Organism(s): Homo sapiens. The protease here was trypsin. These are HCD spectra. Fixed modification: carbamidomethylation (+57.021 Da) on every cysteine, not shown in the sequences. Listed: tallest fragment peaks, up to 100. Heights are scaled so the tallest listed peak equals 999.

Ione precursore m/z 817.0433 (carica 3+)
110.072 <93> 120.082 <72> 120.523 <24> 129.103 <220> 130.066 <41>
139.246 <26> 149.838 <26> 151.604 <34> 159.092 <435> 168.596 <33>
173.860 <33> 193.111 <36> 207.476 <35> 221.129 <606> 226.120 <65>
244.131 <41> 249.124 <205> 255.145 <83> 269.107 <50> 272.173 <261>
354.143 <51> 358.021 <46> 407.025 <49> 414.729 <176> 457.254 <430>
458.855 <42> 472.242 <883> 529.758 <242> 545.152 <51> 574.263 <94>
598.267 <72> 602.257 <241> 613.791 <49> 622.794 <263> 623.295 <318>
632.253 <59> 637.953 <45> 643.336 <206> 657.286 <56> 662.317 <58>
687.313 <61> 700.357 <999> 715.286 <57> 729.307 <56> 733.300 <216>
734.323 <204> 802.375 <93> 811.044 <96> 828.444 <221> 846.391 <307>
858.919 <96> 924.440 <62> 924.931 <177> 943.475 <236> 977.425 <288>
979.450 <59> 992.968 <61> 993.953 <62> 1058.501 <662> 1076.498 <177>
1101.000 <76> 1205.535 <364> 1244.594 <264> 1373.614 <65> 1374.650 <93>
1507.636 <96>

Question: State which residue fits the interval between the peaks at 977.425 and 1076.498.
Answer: The residue mass of valine (V) is 99.068, which matches the gap of 99.073.

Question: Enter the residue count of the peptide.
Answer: The peptide is 20 residues long.

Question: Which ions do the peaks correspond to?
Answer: 272.17 y2, 457.25 y4, 643.34 y5, 700.36 y6, 828.44 y7, 414.73 y7^2, 943.48 y8, 472.24 y8^2, 1058.50 y9, 529.76 y9^2, 1244.59 y10, 622.79 y10^2, 1373.61 y11, 687.31 y11^2, 802.38 y13^2, 858.92 y14^2, 924.44 y15^2, 992.97 y16^2, 1101.00 y18^2, 249.12 b2, 602.26 b5, 733.30 b6, 846.39 b7, 977.43 b8, 1076.50 b9, 1205.54 b10, 255.15 y2-NH3, 613.79 y10-H2O^2, 715.29 b6-H2O, 221.13 a2, 574.26 a5, 811.04 precursor-H2O^3, 226.12 internal-QP, 244.13 internal-DK, 269.11 internal-HM, 354.14 internal-TDH, 110.07 immonium H, 120.08 immonium F, 159.09 immonium W, 623.30 y10^2 isotope

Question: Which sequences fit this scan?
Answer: TFTDHMLMVEWN[Deamidated]DKGWGQPR
Reliability: firm, 99%